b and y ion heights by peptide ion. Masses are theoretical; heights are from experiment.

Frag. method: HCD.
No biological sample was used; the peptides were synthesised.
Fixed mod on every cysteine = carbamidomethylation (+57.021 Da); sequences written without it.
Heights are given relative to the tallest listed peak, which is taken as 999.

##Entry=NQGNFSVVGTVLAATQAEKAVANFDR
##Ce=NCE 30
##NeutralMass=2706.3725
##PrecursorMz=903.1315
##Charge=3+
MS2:
1420.7179(192) y13
1349.6808(181) y12
1248.6332(165) y11
1233.1428(515) y24^2
1204.6321(234) y23^2
1147.6106(298) y22^2
1120.5746(177) y10
1074.0764(784) y21^2
1049.5375(172) y9
1043.5500(52) b21^2
1030.5604(348) y20^2
981.0262(921) y19^2
931.4919(999) y18^2
920.4948(157) y8
852.4574(129) y16^2
802.9232(186) y15^2
746.3812(213) y14^2
721.3628(60) y6
622.2944(193) y5
561.2416(167) b5
414.1732(168) b4
300.1302(69) b3
243.1088(529) b2
175.1190(240) y1

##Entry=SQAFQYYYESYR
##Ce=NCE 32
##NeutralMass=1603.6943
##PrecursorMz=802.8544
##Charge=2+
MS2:
1389.6110(418) y10
1318.5739(412) y9
1171.5055(502) y8
1043.4469(724) y7
880.3835(487) y6
725.3253(19) b6
717.3203(274) y5
562.2620(23) b5
554.2569(141) y4
440.6954(4) y6^2
434.2034(63) b4
425.2143(195) y3
338.1823(49) y2
287.1350(705) b3
216.0979(999) b2
175.1190(99) y1

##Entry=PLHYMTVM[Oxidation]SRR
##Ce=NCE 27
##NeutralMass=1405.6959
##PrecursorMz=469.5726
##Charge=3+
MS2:
655.3288(329) y10^2
616.7994(14) b10^2
598.7868(999) y9^2
530.2573(381) y8^2
448.7257(45) y7^2
348.2030(81) b3
211.1441(136) b2
175.1190(95) y1

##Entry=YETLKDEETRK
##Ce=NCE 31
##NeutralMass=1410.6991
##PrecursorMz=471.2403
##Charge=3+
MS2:
1018.5527(13) y8
905.4687(119) y7
777.3737(190) y6
750.3668(12) b6
662.3468(65) y5
635.3399(8) b5
624.8251(486) y10^2
560.3038(999) y9^2
533.3042(58) y4
509.7800(146) y8^2
453.2380(326) y7^2
404.2616(99) y3
394.1609(21) b3
389.1905(43) y6^2
375.6871(7) b6^2
331.6770(34) y5^2
303.2139(13) y2
293.1132(208) b2
267.1557(12) y4^2
202.6344(18) y3^2
147.1128(25) y1

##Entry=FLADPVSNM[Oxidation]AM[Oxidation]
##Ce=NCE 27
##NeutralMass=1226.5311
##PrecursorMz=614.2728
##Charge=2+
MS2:
967.3859(78) y9
896.3488(103) y8
781.3219(376) y7
730.3770(85) b7
643.3450(95) b6
585.2007(182) y5
498.1687(115) y4
447.2238(222) b4
384.1258(83) y3
261.1598(452) b2
237.0903(153) y2
166.0532(999) y1

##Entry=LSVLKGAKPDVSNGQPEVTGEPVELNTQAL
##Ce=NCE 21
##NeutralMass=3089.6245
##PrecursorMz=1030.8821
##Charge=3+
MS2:
1596.8115(219) y15
1494.8275(72) b15
1444.7537(52) b28^2
1380.7244(59) b27^2
1370.7162(39) y13
1339.6852(31) y26^2
1330.2006(96) b26^2
1273.1791(185) b25^2
1271.6478(204) y12
1216.6370(260) b24^2
1170.6001(147) y11
1152.1157(252) b23^2
1054.0552(974) b21^2
989.5338(88) b20^2
984.5360(600) y9
961.0231(185) b19^2
910.4993(509) b18^2
887.4833(115) y8
860.9650(185) b17^2
797.5244(91) b8
796.4437(54) b16^2
788.4149(134) y7
747.9174(999) b15^2
683.8881(39) b14^2
669.4294(103) b7
659.3723(137) y6
655.3774(69) b13^2
598.3559(42) b12^2
554.8398(35) b11^2
546.2882(139) y5
432.2453(152) y4
413.2758(68) b4
331.1976(208) y3
300.1918(56) b3
203.1390(177) y2
201.1234(32) b2
132.1019(45) y1

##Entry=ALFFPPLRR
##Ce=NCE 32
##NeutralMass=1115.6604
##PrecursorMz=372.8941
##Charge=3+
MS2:
785.4781(13) y6
638.4097(283) y5
541.3569(275) y4
523.3189(35) y8^2
466.7769(256) y7^2
444.3041(18) y3
393.2427(234) y6^2
319.7085(999) y5^2
271.1821(205) y4^2
185.1284(106) b2
175.1190(314) y1